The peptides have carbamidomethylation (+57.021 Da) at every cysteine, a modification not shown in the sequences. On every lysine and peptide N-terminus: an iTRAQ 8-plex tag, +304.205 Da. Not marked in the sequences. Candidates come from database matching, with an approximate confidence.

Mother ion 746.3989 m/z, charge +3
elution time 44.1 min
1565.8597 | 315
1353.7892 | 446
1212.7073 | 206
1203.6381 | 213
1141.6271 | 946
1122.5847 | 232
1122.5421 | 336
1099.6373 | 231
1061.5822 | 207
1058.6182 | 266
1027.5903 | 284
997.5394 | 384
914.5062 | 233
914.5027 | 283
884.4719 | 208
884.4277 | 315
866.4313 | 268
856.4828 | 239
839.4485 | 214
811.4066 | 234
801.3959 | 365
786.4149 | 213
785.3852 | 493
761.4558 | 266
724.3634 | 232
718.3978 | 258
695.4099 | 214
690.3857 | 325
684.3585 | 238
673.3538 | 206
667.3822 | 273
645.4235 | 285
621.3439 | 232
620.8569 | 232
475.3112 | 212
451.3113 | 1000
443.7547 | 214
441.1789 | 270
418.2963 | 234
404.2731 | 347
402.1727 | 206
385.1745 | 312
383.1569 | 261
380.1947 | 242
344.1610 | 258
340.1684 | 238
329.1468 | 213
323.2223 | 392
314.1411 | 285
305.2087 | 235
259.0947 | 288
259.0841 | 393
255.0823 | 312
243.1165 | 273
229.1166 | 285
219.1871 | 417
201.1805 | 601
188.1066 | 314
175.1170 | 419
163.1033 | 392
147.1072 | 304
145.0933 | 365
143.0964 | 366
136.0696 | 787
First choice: RD[-18.0106]DQILNVLVTYTASSR
How sure: 45%
Not ruled out: RDD[-18.0106]QILNVLVTYTASSR (prob. 45%)
Same sequence; the site is what is uncertain.
Precursor neutral mass: 2236.175 Da
Fragment ions (top candidate): 175.1170 -> y1, 785.3852 -> y7, 997.5394 -> y9, 673.3538 -> b3, 914.5027 -> b5, 1027.5903 -> b6, 1141.6271 -> b7, 620.8569 -> b8^2+, 1353.7892 -> b9, 866.4313 -> y8-H2O

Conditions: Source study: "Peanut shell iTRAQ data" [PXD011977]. The sample is from Arachis hypogaea. Sample details: run type: fraction series; material: shell; extract: high-pH reversed-phase peptide fraction; itraq channels: mixed treatment conditions. The protease here was trypsin. The instrument used was TripleTOF 5600.